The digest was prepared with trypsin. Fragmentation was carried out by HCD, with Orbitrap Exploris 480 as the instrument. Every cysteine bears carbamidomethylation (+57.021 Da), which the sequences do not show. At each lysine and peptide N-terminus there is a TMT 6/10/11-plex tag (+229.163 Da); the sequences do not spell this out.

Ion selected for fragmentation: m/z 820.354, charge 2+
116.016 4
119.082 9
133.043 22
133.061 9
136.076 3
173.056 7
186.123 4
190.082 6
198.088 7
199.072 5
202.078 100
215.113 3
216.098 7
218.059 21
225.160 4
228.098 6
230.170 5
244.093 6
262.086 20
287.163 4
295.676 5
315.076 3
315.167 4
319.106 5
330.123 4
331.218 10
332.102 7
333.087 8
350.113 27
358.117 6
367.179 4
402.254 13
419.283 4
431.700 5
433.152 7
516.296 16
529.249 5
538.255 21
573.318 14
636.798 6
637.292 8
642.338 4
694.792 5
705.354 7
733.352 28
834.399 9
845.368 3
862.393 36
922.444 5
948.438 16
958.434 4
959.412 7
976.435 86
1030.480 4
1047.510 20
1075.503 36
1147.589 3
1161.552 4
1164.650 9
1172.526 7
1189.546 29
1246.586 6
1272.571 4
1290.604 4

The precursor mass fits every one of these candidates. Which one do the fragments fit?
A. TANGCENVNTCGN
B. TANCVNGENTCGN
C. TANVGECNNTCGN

A = TANGCENVNTCGN. Matched b and y fragment ions: 13 for A, 9 for B and 9 for C.

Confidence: 0.99
Peak labels:
Imm-C(cam): 133.043
y1+: 133.061
y2-NH3+: 173.056
y2+: 190.082
internal NT-H2O: 198.088
internal NT: 216.098
internal GC: 218.059
tag ion: 230.170
internal EN: 244.093
internal TC: 262.086
internal VNT: 315.167
internal TCG: 319.106
b1+: 331.218
y3-H2O+: 332.102
y3-NH3+: 333.087
y3+: 350.113
b2+: 402.254
y4-H2O+: 433.152
b3+: 516.296
b4+: 573.318
a5+: 705.354
b5+: 733.352
a6+: 834.399
b6-NH3+: 845.368
b6+: 862.393
a7+: 948.438
b7-H2O+: 958.434
b7-NH3+: 959.412
b7+: 976.435
a8+: 1047.510
b8+: 1075.503
a9+: 1161.552
b9-NH3+: 1172.526
b9+: 1189.546
b10+: 1290.604